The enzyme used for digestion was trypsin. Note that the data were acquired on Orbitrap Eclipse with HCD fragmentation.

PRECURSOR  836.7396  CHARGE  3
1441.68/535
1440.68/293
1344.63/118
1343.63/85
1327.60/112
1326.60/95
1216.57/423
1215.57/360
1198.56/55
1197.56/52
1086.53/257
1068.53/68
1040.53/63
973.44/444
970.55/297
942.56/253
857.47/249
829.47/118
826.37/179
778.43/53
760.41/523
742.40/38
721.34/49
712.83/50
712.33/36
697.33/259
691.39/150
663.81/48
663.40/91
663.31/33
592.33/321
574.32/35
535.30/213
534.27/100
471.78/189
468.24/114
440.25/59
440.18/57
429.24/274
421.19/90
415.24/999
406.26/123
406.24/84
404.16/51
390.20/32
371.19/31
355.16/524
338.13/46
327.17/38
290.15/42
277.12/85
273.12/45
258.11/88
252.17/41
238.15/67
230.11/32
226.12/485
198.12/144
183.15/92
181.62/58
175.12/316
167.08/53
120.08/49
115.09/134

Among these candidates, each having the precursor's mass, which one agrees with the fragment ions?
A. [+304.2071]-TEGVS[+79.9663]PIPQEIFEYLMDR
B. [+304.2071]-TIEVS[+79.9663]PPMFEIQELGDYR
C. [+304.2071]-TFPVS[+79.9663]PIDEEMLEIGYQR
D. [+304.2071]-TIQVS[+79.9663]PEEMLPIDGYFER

Option: A; peptide: [+304.2071]-TEGVS[+79.9663]PIPQEIFEYLMDR. The counts of b and y ions that match are 16 for A, 2 for B, 2 for C and 3 for D.

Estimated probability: 99%
Fragment matches: y1 175.12; y2 290.15; y3 421.19; y4 534.27; y5 697.33; y6 826.37; y7 973.44; y8 1086.53; y9 1215.57; y10 1343.63; y11 1440.68; b1 406.26; b2 535.30; b3 592.33; b4 691.39; b7 1068.53; y2-NH3 273.12; y3-NH3 404.16; y9-H2O 1197.56; y10-NH3 1326.60; y10-H2O^2+ 663.31; y11-NH3^2+ 712.33; b3-H2O 574.32; b5-H3PO4 760.41; b6-H3PO4 857.47; b7-H3PO4 970.55; a4 663.40; a7 1040.53; internal-PQ-CO 198.12; internal-PQ 226.12; internal-QE-CO 230.11; internal-QE 258.11; internal-FE 277.12; internal-PQE 355.16; internal-QEI 371.19; internal-EIF 390.20; internal-FEY 440.18; internal-IPQE 468.24; immonium F 120.08; y10-H2O^2+ isotope 663.81; y11-NH3^2+ isotope 712.83; y9-H2O isotope 1198.56; y9 isotope 1216.57; y10-NH3 isotope 1327.60; y10 isotope 1344.63